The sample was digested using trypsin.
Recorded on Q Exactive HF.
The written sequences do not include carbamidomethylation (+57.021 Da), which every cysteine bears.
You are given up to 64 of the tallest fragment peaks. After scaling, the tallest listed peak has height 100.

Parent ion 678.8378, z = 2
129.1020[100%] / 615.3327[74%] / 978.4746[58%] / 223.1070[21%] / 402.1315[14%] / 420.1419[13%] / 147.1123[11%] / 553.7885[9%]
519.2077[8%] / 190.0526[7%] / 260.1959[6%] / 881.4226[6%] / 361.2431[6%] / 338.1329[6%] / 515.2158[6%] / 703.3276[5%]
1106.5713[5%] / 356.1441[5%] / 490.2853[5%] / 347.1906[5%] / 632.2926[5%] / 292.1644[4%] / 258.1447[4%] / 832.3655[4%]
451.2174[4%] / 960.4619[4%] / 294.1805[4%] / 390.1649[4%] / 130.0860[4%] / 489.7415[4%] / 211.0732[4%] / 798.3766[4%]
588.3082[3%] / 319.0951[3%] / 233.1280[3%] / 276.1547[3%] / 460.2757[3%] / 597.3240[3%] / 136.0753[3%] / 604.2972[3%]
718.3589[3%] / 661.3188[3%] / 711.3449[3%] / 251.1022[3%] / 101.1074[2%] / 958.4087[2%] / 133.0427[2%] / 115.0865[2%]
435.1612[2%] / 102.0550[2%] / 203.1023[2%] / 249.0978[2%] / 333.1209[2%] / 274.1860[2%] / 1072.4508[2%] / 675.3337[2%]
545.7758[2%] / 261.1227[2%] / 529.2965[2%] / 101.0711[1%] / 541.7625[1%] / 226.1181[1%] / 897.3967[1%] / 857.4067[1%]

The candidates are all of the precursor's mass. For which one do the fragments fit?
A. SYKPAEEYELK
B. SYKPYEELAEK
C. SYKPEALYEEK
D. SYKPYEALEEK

SYKPYEELAEK, labeled B.

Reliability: secure, 99%
Peak labels:
- imm(K), 101.1074
- imm(E), 102.0550
- y(1)-H2O, 129.1020
- y(1)-NH3, 130.0860
- imm(Y), 136.0753
- y(1), 147.1123
- a(2), 223.1070
- b(2), 251.1022
- y(2)-H2O, 258.1447
- y(2), 276.1547
- y(3), 347.1906
- internal PYE, 390.1649
- y(4), 460.2757
- y(8)++, 489.7415
- internal PYEE, 519.2077
- y(9)++, 553.7885
- internal PYEEL, 632.2926
- internal PYEELA, 703.3276
- y(6), 718.3589
- y(7), 881.4226
- b(7), 897.3967
- y(8)-H2O, 960.4619
- y(8), 978.4746
- y(9), 1106.5713